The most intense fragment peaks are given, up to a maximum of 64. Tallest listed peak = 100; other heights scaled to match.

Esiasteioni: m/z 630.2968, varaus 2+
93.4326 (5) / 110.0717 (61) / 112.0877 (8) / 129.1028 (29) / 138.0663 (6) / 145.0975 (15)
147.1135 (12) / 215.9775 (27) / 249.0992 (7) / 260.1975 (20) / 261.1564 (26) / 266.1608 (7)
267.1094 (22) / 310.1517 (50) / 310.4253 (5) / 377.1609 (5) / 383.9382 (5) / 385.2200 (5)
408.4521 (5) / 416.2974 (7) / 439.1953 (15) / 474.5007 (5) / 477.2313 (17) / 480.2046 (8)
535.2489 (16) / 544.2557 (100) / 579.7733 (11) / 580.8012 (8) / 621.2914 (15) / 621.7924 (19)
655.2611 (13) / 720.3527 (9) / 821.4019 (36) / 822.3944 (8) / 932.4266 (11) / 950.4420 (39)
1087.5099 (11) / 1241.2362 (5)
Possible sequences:
- TAHETDKSEGGK, probability 0.99
PTMs: none | Formula: C50H82N16O22 | Calculated mass: 1258.5790 Da | Mass error: +0.1 ppm | Cleavages seen: 8 of 11 | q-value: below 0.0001 | Protein's organism: Mus musculus | Precursor neutral mass: 1258.579 Da | Residues the ladder does not order: D6-K7, S8-E9
Interpreted peaks: 110.0717 (imm. H) | 129.1028 (y1-H2O+) | 145.0975 (a2+) | 147.1135 (y1+) | 249.0992 (internal-HE-H2O) | 261.1564 (y3+) | 267.1094 (internal-HE) | 310.1517 (b3+) | 439.1953 (b4+) | 477.2313 (y5+) | 535.2489 (y10-H2O++) | 544.2557 (y10++) | 579.7733 (y11++) | 621.2914 (precursor-H2O++) | 621.7924 (precursor-NH3++) | 720.3527 (y7+) | 821.4019 (y8+) | 932.4266 (y9-H2O+) | 950.4420 (y9+) | 1087.5099 (y10+)

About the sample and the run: Origin (species): Mus musculus. Sample conditions: material: nuclear extract; extract: GFP-trap immunoprecipitate. Proteins were digested with trypsin. For these measurements the instrument was Q Exactive HF-X and fragmentation was done by HCD.